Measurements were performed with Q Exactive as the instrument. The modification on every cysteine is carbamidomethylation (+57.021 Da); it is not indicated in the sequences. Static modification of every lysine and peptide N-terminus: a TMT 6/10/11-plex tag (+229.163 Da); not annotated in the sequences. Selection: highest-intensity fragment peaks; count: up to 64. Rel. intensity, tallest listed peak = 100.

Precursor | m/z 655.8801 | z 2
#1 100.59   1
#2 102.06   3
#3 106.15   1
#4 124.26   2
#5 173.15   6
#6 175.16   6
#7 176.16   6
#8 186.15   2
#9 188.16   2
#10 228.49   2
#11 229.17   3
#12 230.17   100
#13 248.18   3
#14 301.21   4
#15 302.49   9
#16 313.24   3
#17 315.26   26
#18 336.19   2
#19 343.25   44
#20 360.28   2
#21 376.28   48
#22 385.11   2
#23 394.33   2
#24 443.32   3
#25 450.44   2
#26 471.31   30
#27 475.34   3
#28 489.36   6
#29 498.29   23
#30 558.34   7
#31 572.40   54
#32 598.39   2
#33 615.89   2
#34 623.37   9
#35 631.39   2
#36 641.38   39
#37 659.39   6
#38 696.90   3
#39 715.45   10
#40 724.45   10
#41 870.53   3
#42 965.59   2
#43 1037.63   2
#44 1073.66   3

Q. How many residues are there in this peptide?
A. The peptide is 7 residues long.

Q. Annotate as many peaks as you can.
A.
m/z 230.17: whole tag
m/z 315.26: a1+
m/z 343.25: b1+
m/z 376.28: y1+
m/z 443.32: a2+
m/z 471.31: b2+
m/z 475.34: y2+
m/z 558.34: b3+
m/z 572.40: y3+
m/z 641.38: b4-H3PO4+
m/z 870.53: y6-H3PO4+

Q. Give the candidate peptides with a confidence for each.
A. IQST(ph)PVK
Probability correct: 98%

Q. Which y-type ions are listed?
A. y1, y2 and y3.

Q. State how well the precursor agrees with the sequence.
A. Expected m/z 655.8779; deviation +3.4 ppm.